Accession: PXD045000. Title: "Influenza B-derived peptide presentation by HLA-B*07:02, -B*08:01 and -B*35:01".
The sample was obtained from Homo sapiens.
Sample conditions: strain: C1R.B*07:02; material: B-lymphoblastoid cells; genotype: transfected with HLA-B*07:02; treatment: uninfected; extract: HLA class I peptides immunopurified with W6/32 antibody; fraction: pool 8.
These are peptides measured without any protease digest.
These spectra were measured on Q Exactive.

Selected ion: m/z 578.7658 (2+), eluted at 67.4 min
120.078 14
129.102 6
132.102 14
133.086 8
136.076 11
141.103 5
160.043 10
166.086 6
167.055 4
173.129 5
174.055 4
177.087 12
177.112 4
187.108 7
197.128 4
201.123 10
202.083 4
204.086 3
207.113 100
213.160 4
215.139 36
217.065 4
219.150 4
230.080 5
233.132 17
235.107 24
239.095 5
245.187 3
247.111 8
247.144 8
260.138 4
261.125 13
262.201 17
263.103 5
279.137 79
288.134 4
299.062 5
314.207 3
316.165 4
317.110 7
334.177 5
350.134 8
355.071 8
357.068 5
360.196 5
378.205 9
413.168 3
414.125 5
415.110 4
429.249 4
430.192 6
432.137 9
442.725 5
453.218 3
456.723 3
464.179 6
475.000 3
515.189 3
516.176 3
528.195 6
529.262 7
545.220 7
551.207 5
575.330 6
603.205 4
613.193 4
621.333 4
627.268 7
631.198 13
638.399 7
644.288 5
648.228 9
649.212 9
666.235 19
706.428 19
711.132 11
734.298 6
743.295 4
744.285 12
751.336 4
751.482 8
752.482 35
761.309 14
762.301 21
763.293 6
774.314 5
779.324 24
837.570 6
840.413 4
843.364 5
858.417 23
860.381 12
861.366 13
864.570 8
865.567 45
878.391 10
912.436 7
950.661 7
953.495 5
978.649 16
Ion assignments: 120.078 imm(F); 132.102 y1; 207.113 a2; 215.139 y2-64; 235.107 b2; 261.125 y2-18; 279.137 y2; 314.207 y3-64; 317.110 int(DNS); 350.134 b3; 360.196 y3-18; 378.205 y3; 430.192 int(NSDL); 432.137 int(DNSD); 464.179 b4; 551.207 b5; 648.228 b6-18; 649.212 b6-17; 666.235 b6; 761.309 b7-18; 762.301 b7-17; 779.324 b7; 858.417 y8-64; 860.381 b8-18; 861.366 b8-17; 878.391 b8
Best match: SFDNSDLVM[+15.9949]L [almost certain, 99%]
Chemical formula: C49H77N11O19S | Precursor mass error: +4.5 ppm | Intensity explained: 48% | Bonds covered: 8 of 9 | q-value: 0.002 | Organism: Homo sapiens | Observed mass: 1155.517 Da